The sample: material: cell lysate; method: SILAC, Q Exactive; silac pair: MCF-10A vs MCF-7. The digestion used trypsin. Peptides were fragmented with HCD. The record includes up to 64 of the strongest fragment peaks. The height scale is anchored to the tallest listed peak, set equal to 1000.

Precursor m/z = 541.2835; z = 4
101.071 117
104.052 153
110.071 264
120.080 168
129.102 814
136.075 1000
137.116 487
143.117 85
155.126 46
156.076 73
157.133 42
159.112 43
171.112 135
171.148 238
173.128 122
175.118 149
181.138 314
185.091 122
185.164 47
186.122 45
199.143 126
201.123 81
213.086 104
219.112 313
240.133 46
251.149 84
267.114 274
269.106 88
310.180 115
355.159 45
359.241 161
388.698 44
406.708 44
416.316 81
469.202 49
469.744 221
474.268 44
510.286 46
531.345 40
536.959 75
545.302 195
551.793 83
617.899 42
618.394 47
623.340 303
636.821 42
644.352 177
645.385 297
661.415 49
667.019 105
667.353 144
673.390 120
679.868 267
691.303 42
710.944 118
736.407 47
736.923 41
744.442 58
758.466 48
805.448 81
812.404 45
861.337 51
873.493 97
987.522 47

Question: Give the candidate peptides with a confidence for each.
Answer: {"YMKMHLAGKTEQAKADLAR": "99%"}

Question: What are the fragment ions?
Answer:
| m/z | ion |
|---|---|
| 101.071 | imm Q |
| 104.052 | imm M |
| 110.071 | imm H |
| 136.075 | imm Y |
| 175.118 | y1 |
| 267.114 | a2 |
| 359.241 | y3 |
| 474.268 | y4 |
| 510.286 | KMHL internal |
| 536.959 | y15+++ |
| 545.302 | y5 |
| 551.793 | y10++ |
| 623.340 | y17+++ |
| 636.821 | b11-H2O++ |
| 644.352 | y12++ |
| 667.019 | y18+++ |
| 667.353 | y18+++ isotope |
| 673.390 | y6 |
| 679.868 | y13++ |
| 691.303 | b5 |
| 736.407 | y14++ |
| 744.442 | y7 |

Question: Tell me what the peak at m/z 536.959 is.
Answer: It is y15+++ at m/z 536.959: the last 15 residues (HLAGKTEQAKADLAR), charge 3+.